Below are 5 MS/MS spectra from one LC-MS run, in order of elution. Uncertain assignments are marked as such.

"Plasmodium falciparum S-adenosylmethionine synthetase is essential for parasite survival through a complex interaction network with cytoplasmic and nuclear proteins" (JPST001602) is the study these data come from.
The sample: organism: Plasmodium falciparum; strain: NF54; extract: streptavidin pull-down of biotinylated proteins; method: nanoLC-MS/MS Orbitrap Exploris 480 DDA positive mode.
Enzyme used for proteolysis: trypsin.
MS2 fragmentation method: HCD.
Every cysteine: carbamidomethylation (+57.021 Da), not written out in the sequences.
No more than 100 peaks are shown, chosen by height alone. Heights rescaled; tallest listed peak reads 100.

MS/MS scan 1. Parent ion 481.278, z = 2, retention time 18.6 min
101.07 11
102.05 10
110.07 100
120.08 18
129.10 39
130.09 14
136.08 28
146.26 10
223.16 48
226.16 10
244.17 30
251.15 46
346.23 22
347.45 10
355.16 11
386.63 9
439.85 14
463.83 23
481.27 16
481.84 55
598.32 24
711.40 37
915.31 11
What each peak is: nothing assigned
Putative peptide: unknown
Precursor neutral mass: 960.541 Da

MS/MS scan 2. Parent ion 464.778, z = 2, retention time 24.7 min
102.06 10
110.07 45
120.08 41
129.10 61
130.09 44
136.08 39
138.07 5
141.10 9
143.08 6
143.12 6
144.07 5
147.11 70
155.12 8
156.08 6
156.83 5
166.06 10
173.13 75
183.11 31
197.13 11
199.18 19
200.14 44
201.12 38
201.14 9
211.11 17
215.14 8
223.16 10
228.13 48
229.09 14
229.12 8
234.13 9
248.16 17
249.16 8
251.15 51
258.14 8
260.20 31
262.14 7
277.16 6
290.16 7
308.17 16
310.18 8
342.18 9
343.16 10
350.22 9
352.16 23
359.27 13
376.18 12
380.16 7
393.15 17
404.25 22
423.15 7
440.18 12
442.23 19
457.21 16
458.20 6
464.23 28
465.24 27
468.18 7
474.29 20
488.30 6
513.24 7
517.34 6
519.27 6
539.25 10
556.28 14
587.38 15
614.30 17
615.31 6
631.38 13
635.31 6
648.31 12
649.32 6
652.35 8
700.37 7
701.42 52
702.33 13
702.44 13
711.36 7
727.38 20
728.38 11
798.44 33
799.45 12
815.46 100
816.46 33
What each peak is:
129.10 → y1-H2O
130.09 → y1-NH3
147.11 → y1
200.14 → a2
201.14 → a2 iso1
211.11 → b2-NH3
228.13 → b2
260.20 → y2
342.18 → b3
343.16 → int NLD
359.27 → y3
442.23 → int NLDV
457.21 → int NNLD
474.29 → y4
587.38 → y5
701.42 → y6
798.44 → y7-NH3
799.45 → y7-NH3 iso1
815.46 → y7
816.46 → y7 iso1
Putative peptide: INNLDVIK
How sure: highly likely, 90%
Other candidates: INNDLVIK (less likely, 5%)
Bonds covered: 7 of 7; Precursor neutral mass: 927.541 Da

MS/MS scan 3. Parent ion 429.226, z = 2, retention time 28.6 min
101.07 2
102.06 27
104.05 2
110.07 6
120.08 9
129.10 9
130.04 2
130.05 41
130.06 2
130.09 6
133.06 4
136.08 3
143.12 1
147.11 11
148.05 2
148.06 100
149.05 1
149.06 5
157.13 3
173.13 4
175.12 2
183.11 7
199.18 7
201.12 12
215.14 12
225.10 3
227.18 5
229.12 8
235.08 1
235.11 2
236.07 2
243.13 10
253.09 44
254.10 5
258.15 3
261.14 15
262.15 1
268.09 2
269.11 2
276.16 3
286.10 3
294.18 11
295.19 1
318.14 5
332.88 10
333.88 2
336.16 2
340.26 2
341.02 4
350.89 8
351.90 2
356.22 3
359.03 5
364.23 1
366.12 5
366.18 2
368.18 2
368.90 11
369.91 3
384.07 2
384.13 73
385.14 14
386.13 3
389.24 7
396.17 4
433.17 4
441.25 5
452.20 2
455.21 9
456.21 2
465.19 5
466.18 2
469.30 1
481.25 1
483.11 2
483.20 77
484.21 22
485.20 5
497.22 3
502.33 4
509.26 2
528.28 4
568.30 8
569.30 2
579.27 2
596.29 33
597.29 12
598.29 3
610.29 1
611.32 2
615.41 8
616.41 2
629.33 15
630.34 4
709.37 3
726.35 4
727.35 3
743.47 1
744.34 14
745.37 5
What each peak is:
120.08 → immonium F
129.10 → y1-H2O
130.09 → y1-NH3
147.11 → y1
201.12 → a2
229.12 → b2
294.18 → y2
295.19 → y2 iso1
441.25 → y3
528.28 → y4
611.32 → y5-H2O
629.33 → y5
726.35 → y6-H2O
727.35 → y6-H2O iso1
Putative peptide: LDTSFFK
How sure: highly likely, 85%
Bonds covered: 5 of 6; Precursor neutral mass: 856.437 Da

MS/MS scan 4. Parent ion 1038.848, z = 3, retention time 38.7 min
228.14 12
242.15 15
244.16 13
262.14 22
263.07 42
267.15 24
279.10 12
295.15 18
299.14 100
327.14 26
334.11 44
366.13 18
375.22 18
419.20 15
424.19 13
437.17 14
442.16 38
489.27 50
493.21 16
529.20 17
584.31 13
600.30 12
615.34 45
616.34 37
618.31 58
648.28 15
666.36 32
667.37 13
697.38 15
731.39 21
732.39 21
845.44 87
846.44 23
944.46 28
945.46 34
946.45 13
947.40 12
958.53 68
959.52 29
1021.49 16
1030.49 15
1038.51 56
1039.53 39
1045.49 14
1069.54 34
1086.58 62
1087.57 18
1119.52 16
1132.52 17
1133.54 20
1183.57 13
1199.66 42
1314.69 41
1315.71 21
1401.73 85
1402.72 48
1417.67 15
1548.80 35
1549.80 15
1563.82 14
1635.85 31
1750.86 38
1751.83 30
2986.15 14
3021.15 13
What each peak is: nothing assigned
Putative peptide: unknown
Precursor neutral mass: 3113.522 Da

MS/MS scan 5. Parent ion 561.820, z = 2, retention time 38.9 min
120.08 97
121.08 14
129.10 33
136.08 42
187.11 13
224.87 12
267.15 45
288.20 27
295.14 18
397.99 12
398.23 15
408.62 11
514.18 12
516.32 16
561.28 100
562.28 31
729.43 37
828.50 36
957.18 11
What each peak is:
120.08 → immonium F
121.08 → immonium F iso1
267.15 → a2
288.20 → y2
295.14 → b2
516.32 → y4
729.43 → y6
828.50 → y7
Putative peptide: FFVNVIDLR
How sure: highly likely, 90%
Bonds covered: 4 of 8; Precursor neutral mass: 1121.625 Da